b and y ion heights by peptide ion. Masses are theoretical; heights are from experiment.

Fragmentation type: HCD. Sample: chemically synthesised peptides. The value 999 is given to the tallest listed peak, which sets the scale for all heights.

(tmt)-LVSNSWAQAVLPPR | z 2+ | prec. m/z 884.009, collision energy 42
175.119 = 380 = y1,
272.172 = 130 = y2,
343.254 = 999 = b1,
369.224 = 679 = y3,
442.323 = 400 = b2,
482.309 = 180 = y4,
529.355 = 140 = b3,
581.377 = 60 = y5,
643.398 = 220 = b4,
652.414 = 70 = y6,
730.430 = 410 = b5,
780.473 = 40 = y7,
851.510 = 100 = y8,
916.509 = 150 = b6,
987.546 = 160 = b7,
1037.589 = 60 = y9,
1115.605 = 110 = b8,
1124.621 = 60 = y10,
1186.642 = 90 = b9,
1238.664 = 40 = y11,
1285.710 = 20 = b10,
1325.696 = 100 = y12,
1424.765 = 80 = y13

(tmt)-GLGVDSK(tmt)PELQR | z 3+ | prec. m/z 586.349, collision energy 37
175.119 = 370 = y1,
287.192 = 80 = b1,
303.178 = 30 = y2,
400.276 = 70 = b2,
416.262 = 170 = y3,
457.297 = 130 = b3,
500.311 = 20 = y6++,
543.827 = 999 = y7++,
556.366 = 70 = b4,
558.345 = 500 = b7++,
601.341 = 40 = y8++,
606.871 = 20 = b8++,
642.357 = 200 = y5,
650.875 = 30 = y9++,
671.393 = 929 = b5,
679.385 = 120 = y10++,
727.935 = 160 = b10++,
735.927 = 50 = y11++,
758.425 = 20 = b6,
791.964 = 270 = b11++,
1086.647 = 30 = y7,
1201.674 = 40 = y8

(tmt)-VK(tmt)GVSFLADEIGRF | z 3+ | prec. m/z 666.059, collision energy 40
166.086 = 90 = y1,
322.187 = 40 = y2,
329.239 = 300 = b1,
343.752 = 160 = b2++,
372.263 = 380 = b3++,
379.209 = 140 = y3,
421.797 = 500 = b4++,
465.313 = 869 = b5++,
492.293 = 400 = y4,
538.847 = 829 = b6++,
595.389 = 500 = b7++,
621.336 = 729 = y5,
630.908 = 240 = b8++,
688.421 = 999 = b9++,
736.362 = 160 = y6,
743.518 = 40 = b3,
752.942 = 400 = b10++,
807.400 = 300 = y7,
834.470 = 160 = y13++,
837.995 = 50 = b12++,
842.586 = 50 = b4,
929.618 = 60 = b5,
1067.552 = 80 = y9,
1076.687 = 30 = b6,
1154.584 = 190 = y10,
1253.652 = 30 = y11,
1310.674 = 80 = y12,
1504.878 = 10 = b10

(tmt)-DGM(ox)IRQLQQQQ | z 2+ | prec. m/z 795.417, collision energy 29
147.076 = 220 = y1,
275.135 = 170 = y2,
345.197 = 999 = b1,
402.219 = 60 = b2,
403.194 = 110 = y3,
409.723 = 30 = b5++,
473.753 = 30 = b6++,
530.295 = 50 = b7++,
531.252 = 60 = y4,
549.254 = 60 = b3,
594.324 = 120 = b8++,
658.353 = 210 = b9++,
662.338 = 60 = b4,
722.382 = 639 = b10++,
772.395 = 50 = y6,
818.439 = 20 = b5,
928.496 = 70 = y7,
946.498 = 10 = b6,
1041.580 = 40 = y8,
1059.582 = 30 = b7,
1187.640 = 40 = b8,
1188.615 = 20 = y9,
1245.637 = 130 = y10,
1315.699 = 30 = b9,
1443.758 = 10 = b10

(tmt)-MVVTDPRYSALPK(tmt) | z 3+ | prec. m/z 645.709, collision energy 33
361.211 = 40 = b1,
376.276 = 20 = y1,
460.279 = 50 = b2,
473.328 = 60 = y2,
559.348 = 30 = b3,
580.853 = 999 = y8++,
660.395 = 20 = b4,
775.422 = 390 = b5,
907.545 = 20 = y6

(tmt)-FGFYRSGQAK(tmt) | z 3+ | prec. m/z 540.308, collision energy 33
376.276 = 899 = y1,
377.239 = 210 = b1,
434.260 = 150 = b2,
447.313 = 999 = y2,
450.750 = 490 = b5++,
494.266 = 130 = b6++,
522.777 = 140 = b7++,
575.371 = 240 = y3,
581.328 = 859 = b3,
621.843 = 869 = y9++,
632.393 = 350 = y4,
719.425 = 639 = y5,
744.392 = 320 = b4

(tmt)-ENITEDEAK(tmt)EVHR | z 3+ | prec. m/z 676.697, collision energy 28
175.119 = 470 = y1,
312.178 = 50 = y2,
359.213 = 90 = b1,
411.246 = 150 = y3,
449.277 = 20 = y5++,
473.256 = 50 = b2,
484.796 = 270 = y6++,
549.317 = 999 = y7++,
586.340 = 50 = b3,
606.830 = 210 = y8++,
671.352 = 789 = y9++,
687.387 = 30 = b4,
721.875 = 70 = y10++,
744.901 = 40 = b9++,
778.418 = 30 = y11++,
809.422 = 210 = b10++,
816.430 = 60 = b5,
835.439 = 80 = y12++,
858.956 = 140 = b11++,
927.486 = 350 = b12++,
931.457 = 210 = b6

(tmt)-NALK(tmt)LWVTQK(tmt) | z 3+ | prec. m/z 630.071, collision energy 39
344.213 = 285 = b1,
376.276 = 500 = y1,
415.250 = 285 = b2,
443.300 = 714 = b4++,
499.842 = 785 = b5++,
504.334 = 285 = y2,
528.334 = 214 = b3,
592.881 = 928 = b6++,
605.382 = 999 = y3,
642.416 = 500 = b7++,
680.939 = 214 = y7++,
692.939 = 214 = b8++,
704.450 = 571 = y4,
737.482 = 143 = y8++,
756.969 = 71 = b9++,
773.000 = 214 = y9++,
885.592 = 71 = b4,
890.530 = 285 = y5,
1003.614 = 143 = y6

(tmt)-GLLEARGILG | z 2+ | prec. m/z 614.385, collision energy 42
189.123 = 270 = y2,
287.192 = 360 = b1,
400.276 = 559 = b2,
435.274 = 280 = b6++,
463.785 = 170 = b7++,
513.360 = 569 = b3,
515.330 = 90 = y5,
520.327 = 160 = b8++,
576.869 = 50 = b9++,
586.367 = 889 = y6,
642.402 = 999 = b4,
713.440 = 370 = b5,
715.410 = 130 = y7,
828.494 = 170 = y8,
941.578 = 90 = y9

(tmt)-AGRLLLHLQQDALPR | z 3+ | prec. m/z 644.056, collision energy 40
175.119 = 899 = y1,
257.669 = 170 = b3++,
272.172 = 410 = y2,
301.207 = 320 = b1,
314.211 = 30 = b4++,
358.229 = 50 = b2,
370.753 = 130 = b5++,
385.256 = 90 = y3,
427.295 = 130 = b6++,
456.293 = 999 = y4,
495.824 = 799 = b7++,
514.330 = 70 = b3,
552.366 = 290 = b8++,
571.320 = 140 = y5,
616.395 = 360 = b9++,
627.414 = 30 = b4,
652.378 = 30 = y11++,
680.425 = 160 = b10++,
699.378 = 260 = y6,
737.938 = 859 = b11++,
740.498 = 90 = b5,
773.457 = 180 = b12++,
815.481 = 70 = y14++,
827.437 = 569 = y7,
853.582 = 170 = b6,
878.525 = 90 = b14++,
940.521 = 460 = y8,
990.641 = 120 = b7,
1077.580 = 310 = y9,
1190.664 = 130 = y10,
1303.748 = 90 = y11

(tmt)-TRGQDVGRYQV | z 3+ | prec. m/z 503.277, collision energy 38
118.086 = 80 = y1,
244.163 = 130 = b2++,
246.145 = 30 = y2,
272.674 = 40 = b3++,
331.218 = 40 = b1,
336.703 = 50 = b4++,
394.217 = 999 = b5++,
409.208 = 20 = y3,
443.751 = 120 = b6++,
472.262 = 160 = b7++,
544.340 = 160 = b3,
550.312 = 20 = b8++,
565.309 = 30 = y4,
589.307 = 20 = y10++,
622.331 = 430 = y5,
631.844 = 180 = b9++,
721.399 = 390 = y6,
787.426 = 20 = b5,
836.426 = 100 = y7,
943.516 = 20 = b7,
964.485 = 10 = y8,
1021.506 = 40 = y9

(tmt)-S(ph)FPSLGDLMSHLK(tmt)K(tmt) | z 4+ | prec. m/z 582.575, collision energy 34
328.564 = 110 = y4+++,
357.574 = 130 = y5+++,
367.270 = 180 = y2++,
376.276 = 120 = y1,
397.169 = 60 = b1,
401.255 = 160 = y6+++,
423.812 = 360 = y3++,
438.949 = 310 = y7+++,
477.292 = 90 = y8+++,
492.342 = 500 = y4++,
496.299 = 160 = y9+++,
533.993 = 70 = y10+++,
535.858 = 999 = y5++,
544.237 = 100 = b2,
563.004 = 40 = y11+++,
595.355 = 50 = y12+++,
601.378 = 799 = y6++,
644.378 = 30 = y13+++,
657.920 = 190 = y7++,
715.434 = 170 = y8++,
728.322 = 160 = b4,
743.944 = 539 = y9++,
797.881 = 30 = b12++,
800.486 = 80 = y10++,
841.406 = 30 = b5,
844.003 = 70 = y11++,
1013.454 = 270 = b7,
1126.538 = 60 = b8

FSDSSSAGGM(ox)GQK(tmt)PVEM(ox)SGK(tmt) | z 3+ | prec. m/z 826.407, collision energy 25
235.108 = 60 = b2,
350.135 = 40 = b3,
376.276 = 40 = y1,
398.707 = 30 = y5++,
433.297 = 90 = y2,
437.167 = 90 = b4,
496.768 = 340 = y7++,
520.329 = 180 = y3,
524.199 = 50 = b5,
611.231 = 50 = b6,
667.365 = 160 = y4,
675.397 = 330 = y8++,
682.268 = 120 = b7,
739.289 = 40 = b8,
739.426 = 60 = y9++,
743.346 = 509 = b13++,
767.937 = 420 = y10++,
796.407 = 220 = y5,
841.455 = 230 = y11++,
869.965 = 250 = y12++,
898.476 = 999 = y13++,
905.928 = 70 = b16++,
933.995 = 460 = y14++,
943.346 = 60 = b10,
977.511 = 440 = y15++,
979.445 = 60 = b17++,
992.528 = 669 = y7,
1021.027 = 190 = y16++,
1022.961 = 40 = b18++,
1064.543 = 60 = y17++,
1122.056 = 80 = y18++,
1128.426 = 80 = b12,
1485.684 = 110 = b13

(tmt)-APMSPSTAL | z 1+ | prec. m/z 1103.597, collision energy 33
203.139 = 20 = y2,
301.207 = 999 = b1,
304.187 = 50 = y3,
391.219 = 20 = y4,
398.260 = 110 = b2,
488.271 = 470 = y5,
529.301 = 509 = b3,
575.304 = 140 = y6,
616.333 = 979 = b4,
800.417 = 140 = b6,
803.397 = 480 = y8,
901.465 = 200 = b7,
972.502 = 200 = b8